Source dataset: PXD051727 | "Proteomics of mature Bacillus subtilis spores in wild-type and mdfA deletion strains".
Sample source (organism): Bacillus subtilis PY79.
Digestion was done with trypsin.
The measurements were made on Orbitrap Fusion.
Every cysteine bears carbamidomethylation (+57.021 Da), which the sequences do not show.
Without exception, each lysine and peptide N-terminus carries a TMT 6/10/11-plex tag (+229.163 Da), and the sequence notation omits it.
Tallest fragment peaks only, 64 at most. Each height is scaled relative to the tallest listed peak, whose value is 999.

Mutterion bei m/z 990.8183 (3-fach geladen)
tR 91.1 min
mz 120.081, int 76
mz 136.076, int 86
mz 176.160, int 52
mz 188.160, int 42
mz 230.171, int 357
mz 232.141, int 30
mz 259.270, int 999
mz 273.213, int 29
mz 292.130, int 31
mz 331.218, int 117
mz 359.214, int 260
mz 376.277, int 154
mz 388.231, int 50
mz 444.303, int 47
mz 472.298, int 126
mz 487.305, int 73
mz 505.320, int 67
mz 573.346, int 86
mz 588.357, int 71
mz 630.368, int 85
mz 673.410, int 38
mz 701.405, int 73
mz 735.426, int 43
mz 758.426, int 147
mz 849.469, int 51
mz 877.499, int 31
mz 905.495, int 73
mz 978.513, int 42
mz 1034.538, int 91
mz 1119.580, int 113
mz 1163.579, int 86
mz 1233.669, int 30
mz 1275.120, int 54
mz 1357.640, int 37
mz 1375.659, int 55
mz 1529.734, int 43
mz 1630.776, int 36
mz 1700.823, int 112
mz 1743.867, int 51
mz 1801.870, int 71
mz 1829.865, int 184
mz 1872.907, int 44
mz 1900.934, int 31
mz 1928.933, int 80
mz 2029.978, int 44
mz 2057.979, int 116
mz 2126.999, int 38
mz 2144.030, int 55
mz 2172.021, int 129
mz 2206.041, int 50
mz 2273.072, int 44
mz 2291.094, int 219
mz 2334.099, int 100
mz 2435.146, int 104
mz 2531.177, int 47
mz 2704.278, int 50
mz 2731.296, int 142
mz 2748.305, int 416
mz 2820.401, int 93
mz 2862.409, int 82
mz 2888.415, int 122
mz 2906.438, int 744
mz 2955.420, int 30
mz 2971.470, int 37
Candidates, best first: {"ELTGAGFEELTTAEEVENFM[Oxidation]EK plus a sodium ion in place of a proton (+21.982 Da), site not determined": "strong"}
From protein: Bacilliredoxin BrxA (brxA, P54170)
Protein positions: 19-40
Protein's organism: Bacillus subtilis
Peaks accounted for:
mz 120.081, int 76, assignment imm F
mz 136.076, int 86, assignment unknown
mz 176.160, int 52, assignment unknown
mz 188.160, int 42, assignment unknown
mz 230.171, int 357, assignment whole tag
mz 232.141, int 30, assignment unknown
mz 259.270, int 999, assignment unknown
mz 273.213, int 29, assignment unknown
mz 292.130, int 31, assignment unknown
mz 331.218, int 117, assignment a1+
mz 359.214, int 260, assignment b1+
mz 376.277, int 154, assignment y1+
mz 388.231, int 50, assignment unknown
mz 444.303, int 47, assignment a2+
mz 472.298, int 126, assignment b2+
mz 487.305, int 73, assignment y2-H2O+
mz 505.320, int 67, assignment y2+
mz 573.346, int 86, assignment b3+
mz 588.357, int 71, assignment y3-CH4SO+
mz 630.368, int 85, assignment b4+
mz 673.410, int 38, assignment a5+
mz 701.405, int 73, assignment b5+
mz 735.426, int 43, assignment y4-CH4SO+
mz 758.426, int 147, assignment b6+
mz 849.469, int 51, assignment y5-CH4SO+
mz 877.499, int 31, assignment a7+
mz 905.495, int 73, assignment b7+
mz 978.513, int 42, assignment y6-CH4SO+
mz 1034.538, int 91, assignment b8+
mz 1119.580, int 113, assignment unknown
mz 1163.579, int 86, assignment unknown
mz 1233.669, int 30, assignment unknown
mz 1275.120, int 54, assignment unknown
mz 1357.640, int 37, assignment unknown
mz 1375.659, int 55, assignment unknown
mz 1529.734, int 43, assignment unknown
mz 1630.776, int 36, assignment unknown
mz 1700.823, int 112, assignment b14+
mz 1743.867, int 51, assignment unknown
mz 1801.870, int 71, assignment a15+
mz 1829.865, int 184, assignment b15+
mz 1872.907, int 44, assignment y14-CH4SO+
mz 1900.934, int 31, assignment a16+
mz 1928.933, int 80, assignment b16+
mz 2029.978, int 44, assignment a17+
mz 2057.979, int 116, assignment b17+
mz 2126.999, int 38, assignment unknown
mz 2144.030, int 55, assignment a18+
mz 2172.021, int 129, assignment b18+
mz 2206.041, int 50, assignment y17-CH4SO+
mz 2273.072, int 44, assignment unknown
mz 2291.094, int 219, assignment unknown
mz 2334.099, int 100, assignment y19-CH4SO+
mz 2435.146, int 104, assignment y20-CH4SO+
mz 2531.177, int 47, assignment b21-CH4SO+
mz 2704.278, int 50, assignment unknown
mz 2731.296, int 142, assignment unknown
mz 2748.305, int 416, assignment unknown
mz 2820.401, int 93, assignment unknown
mz 2862.409, int 82, assignment unknown
mz 2888.415, int 122, assignment unknown
mz 2906.438, int 744, assignment unknown
mz 2955.420, int 30, assignment unknown
mz 2971.470, int 37, assignment unknown